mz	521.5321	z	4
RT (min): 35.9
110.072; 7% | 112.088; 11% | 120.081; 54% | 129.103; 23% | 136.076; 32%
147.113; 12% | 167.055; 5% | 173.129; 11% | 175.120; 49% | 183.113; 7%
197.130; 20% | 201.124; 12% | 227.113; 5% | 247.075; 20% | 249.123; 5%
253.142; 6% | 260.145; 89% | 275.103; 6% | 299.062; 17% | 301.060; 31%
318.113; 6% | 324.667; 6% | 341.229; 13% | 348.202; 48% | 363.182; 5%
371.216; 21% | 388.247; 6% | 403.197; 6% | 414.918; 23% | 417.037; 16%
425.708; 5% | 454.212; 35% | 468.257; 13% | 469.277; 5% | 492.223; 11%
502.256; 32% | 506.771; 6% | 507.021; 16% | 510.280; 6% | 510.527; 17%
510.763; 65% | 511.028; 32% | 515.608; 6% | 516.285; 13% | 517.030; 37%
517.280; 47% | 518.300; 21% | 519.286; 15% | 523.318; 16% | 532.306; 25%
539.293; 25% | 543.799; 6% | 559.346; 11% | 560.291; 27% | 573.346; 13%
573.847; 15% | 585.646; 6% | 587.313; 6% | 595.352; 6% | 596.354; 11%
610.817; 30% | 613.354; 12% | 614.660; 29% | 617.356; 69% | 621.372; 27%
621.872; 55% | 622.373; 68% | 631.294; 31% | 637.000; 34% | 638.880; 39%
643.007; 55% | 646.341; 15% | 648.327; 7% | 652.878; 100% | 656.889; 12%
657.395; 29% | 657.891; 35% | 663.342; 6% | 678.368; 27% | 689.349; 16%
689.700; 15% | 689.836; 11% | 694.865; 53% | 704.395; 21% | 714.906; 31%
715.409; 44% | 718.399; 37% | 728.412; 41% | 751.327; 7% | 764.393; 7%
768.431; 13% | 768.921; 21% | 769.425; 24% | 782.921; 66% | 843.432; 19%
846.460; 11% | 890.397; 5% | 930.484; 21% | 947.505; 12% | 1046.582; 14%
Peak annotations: 175.120: y1 +R; 388.247: y3 +GR; 519.286: y4 +M; 260.145: y4++; 648.327: y5 +E; 324.667: y5++; 425.708: y7++ +AM; 454.212: y8++ +G; 510.763: y9++ +L; 560.291: y10++ +V; 610.817: y11++ +T; 646.341: y12++ +A; 694.865: y13++ +P; 515.608: y14+++ +R; 468.257: b4; 539.293: b5 +A; 348.202: b6++ +R; 532.306: b10++; 617.356: b12++ +LG; 652.878: b13++ +A; 718.399: b14++ +M; 782.921: b15++ +E; 637.000: b18+++ +MGR; 371.216: y3-NH3; 502.256: y4-NH3; 631.294: y5-NH3; 890.397: y8-NH3; 764.393: y14-NH3++; 678.368: b6-NH3; 846.460: b8-NH3; 947.505: b9-NH3; 1046.582: b10-NH3; 197.130: a2; 517.030: prec-H2O++++; 517.280: prec-NH3++++; 173.129: int LS-CO; 183.113: int LS-H2O; 201.124: int LS; 318.113: int EMG; 112.088: immonium R-NH3
Shortlist:
1) (-17.03)-QLSRARPATVLGAMEMGRR 99%
Modified residues: cyclisation to pyroglutamate on the N-terminus; Precursor error: +2.6 ppm; Matched intensity: 50%; Backbone bonds with an ion: 14 of 18; Order not fixed by the main ion series: Q1-R4, G17-R18

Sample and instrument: Sample organism: Homo sapiens. enzyme=trypsin. Precursors were fragmented using HCD.